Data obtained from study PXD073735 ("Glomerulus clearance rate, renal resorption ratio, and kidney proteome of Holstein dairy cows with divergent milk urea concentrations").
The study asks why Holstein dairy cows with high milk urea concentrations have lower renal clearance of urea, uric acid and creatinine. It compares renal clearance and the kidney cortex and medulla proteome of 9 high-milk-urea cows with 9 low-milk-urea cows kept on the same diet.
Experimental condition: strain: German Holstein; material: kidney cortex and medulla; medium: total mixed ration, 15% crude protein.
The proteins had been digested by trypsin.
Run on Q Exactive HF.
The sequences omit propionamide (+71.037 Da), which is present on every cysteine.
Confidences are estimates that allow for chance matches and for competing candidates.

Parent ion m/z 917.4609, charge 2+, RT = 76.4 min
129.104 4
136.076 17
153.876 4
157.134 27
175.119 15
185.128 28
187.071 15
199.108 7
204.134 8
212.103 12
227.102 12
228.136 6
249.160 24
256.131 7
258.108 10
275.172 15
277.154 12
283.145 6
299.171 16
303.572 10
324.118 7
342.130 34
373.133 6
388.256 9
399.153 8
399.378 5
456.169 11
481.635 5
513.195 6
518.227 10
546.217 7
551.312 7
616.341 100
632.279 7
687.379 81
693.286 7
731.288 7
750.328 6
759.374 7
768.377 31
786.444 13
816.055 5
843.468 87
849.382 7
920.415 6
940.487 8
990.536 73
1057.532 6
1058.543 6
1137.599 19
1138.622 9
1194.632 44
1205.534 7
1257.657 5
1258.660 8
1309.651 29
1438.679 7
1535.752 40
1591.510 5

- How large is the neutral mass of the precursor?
  It comes to 1832.907 Da, via (m/z − 1.00728) × 2.

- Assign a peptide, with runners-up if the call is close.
    AINPEN[+0.9840]GFFGVAPGTSVR (99%)

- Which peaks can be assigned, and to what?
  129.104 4 ?
136.076 17 ?
153.876 4 ?
157.134 27 a2
175.119 15 y1
185.128 28 b2
187.071 15 ?
199.108 7 int. PE-CO
204.134 8 ?
212.103 12 int. NP
227.102 12 int. PE
228.136 6 ?
249.160 24 ?
256.131 7 int. PGT
258.108 10 ?
275.172 15 ?
277.154 12 ?
283.145 6 ?
299.171 16 b3
303.572 10 ?
324.118 7 int. PEN[+0.9840]-H2O
342.130 34 int. PEN[+0.9840]
373.133 6 ?
388.256 9 ?
399.153 8 int. PEN[+0.9840]G
399.378 5 ?
456.169 11 int. NPEN[+0.9840]
481.635 5 ?
513.195 6 ?
518.227 10 ?
546.217 7 int. PEN[+0.9840]GF
551.312 7 ?
616.341 100 y6
632.279 7 ?
687.379 81 y7
693.286 7 int. PEN[+0.9840]GFF
731.288 7 ?
750.328 6 ?
759.374 7 y15-H2O²⁺
768.377 31 y15²⁺
786.444 13 y8
816.055 5 ?
843.468 87 y9
849.382 7 ?
920.415 6 ?
940.487 8 ?
990.536 73 y10
1057.532 6 ?
1058.543 6 ?
1137.599 19 y11
1138.622 9 ?
1194.632 44 y12
1205.534 7 ?
1257.657 5 ?
1258.660 8 ?
1309.651 29 y13
1438.679 7 ?
1535.752 40 y15
1591.510 5 ?

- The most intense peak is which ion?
  mz=616.341; ion=y6; description=the last 6 residues (PGTSVR), charge 1+

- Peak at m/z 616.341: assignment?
  The peak at m/z 616.341 is assigned to y6, which represents the last 6 residues (PGTSVR), charge 1+.